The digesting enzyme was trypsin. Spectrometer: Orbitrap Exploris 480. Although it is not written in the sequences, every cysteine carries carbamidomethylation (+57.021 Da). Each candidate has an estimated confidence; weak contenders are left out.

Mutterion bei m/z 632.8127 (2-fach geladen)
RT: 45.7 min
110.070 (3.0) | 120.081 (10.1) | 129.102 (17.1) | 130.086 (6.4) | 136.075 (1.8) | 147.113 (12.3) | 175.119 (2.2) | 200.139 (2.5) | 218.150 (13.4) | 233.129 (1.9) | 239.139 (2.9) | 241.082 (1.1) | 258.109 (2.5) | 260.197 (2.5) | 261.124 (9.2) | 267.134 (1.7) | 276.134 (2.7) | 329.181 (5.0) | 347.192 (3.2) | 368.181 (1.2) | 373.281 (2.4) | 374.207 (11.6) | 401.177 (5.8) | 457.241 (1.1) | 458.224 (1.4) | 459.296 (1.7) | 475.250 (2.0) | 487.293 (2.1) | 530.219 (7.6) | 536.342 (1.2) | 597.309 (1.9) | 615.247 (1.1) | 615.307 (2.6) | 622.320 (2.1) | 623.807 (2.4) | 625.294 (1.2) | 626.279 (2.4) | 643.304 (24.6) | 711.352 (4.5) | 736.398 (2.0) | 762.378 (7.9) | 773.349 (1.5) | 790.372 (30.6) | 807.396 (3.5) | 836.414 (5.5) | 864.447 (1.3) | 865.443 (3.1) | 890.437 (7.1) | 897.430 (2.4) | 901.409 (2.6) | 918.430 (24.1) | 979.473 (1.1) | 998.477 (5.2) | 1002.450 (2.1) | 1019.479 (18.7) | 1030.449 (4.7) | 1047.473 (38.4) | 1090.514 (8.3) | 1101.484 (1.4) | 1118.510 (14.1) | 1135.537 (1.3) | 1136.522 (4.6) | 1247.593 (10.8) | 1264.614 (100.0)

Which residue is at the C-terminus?
Lysine [K].

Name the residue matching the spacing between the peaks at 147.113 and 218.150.
Gap: 71.037 | Match: alanine (A) | Residue mass: 71.037

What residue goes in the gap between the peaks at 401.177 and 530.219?
The gap amounts to 129.042; the matching residue is glutamate (E) at residue mass 129.043.

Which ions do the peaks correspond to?
immonium F (120.081), y1-H2O (129.102), y1-NH3 (130.086), y1 (147.113), y2-H2O (200.139), y2 (218.150), int QE (258.109), int FQ (276.134), y3-H2O (329.181), y3 (347.192), b3 (401.177), y4-H2O (457.241), y4-NH3 (458.224), y4 (475.250), b4 (530.219), a5 (615.307), y5 (622.320), precursor-H2O^2 (623.807), b5-H2O (625.294), b5-NH3 (626.279), b5 (643.304), a6 (762.378), b6-NH3 (773.349), b6 (790.372), y7 (864.447), a7 (890.437), b7-NH3 (901.409), b7 (918.430), y8 (979.473), a8 (1019.479), b8-NH3 (1030.449), b8 (1047.473), a9 (1090.514), b9-NH3 (1101.484), b9 (1118.510), precursor (1264.614)

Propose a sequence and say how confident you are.
REDELFQEAK (secure, 99%)

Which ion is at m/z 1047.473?
The ion at m/z 1047.473 is b8, corresponding to the first 8 residues (REDELFQE), charge 1+.